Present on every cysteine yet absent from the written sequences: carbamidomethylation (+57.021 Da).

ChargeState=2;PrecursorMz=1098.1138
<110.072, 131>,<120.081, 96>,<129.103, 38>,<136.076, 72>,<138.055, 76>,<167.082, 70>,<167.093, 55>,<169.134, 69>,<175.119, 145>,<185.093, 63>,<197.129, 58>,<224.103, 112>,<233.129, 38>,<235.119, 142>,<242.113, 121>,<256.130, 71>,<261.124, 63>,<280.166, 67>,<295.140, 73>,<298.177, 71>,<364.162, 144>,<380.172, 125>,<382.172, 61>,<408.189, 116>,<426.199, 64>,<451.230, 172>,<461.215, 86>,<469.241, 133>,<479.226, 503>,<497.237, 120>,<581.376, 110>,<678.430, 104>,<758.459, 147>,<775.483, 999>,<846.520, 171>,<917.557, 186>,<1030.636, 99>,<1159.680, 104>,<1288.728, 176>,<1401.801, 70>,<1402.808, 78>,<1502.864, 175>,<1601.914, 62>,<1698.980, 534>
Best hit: PSGPSAPVTIEELAAPPPPVLR [very high, 99%]
Mods: none; Calculated mass: 2194.1998 Da; Matched intensity: 78%; Bonds covered: 16 of 21; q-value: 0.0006; Protein: Alpha-1-B glycoprotein (A1BG, F6VJR6); Protein positions: 195-216; Organism: Equus caballus; Neutral mass: 2194.213 Da
Annotation:
167.082	b2-H2O
169.134	internal PV-CO
175.119	y1
185.093	b2
197.129	internal PV
224.103	b3-H2O
242.113	b3
256.130	internal PSA
280.166	internal PVT-H2O
298.177	internal PVT
408.189	b5-H2O
426.199	b5
469.241	a6
479.226	b6-H2O
497.237	b6
581.376	y5
678.430	y6
758.459	y7-NH3
775.483	y7
846.520	y8
917.557	y9
1030.636	y10
1159.680	y11
1288.728	y12
1401.801	y13
1402.808	y13 iso1
1502.864	y14
1601.914	y15
1698.980	y16

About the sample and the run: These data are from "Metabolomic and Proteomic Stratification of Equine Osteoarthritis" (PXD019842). The biological material was derived from Equus caballus. Sample details: material: synovial fluid; extract: native (no depletion). Digestion enzyme: trypsin. The measurements were made on Q Exactive.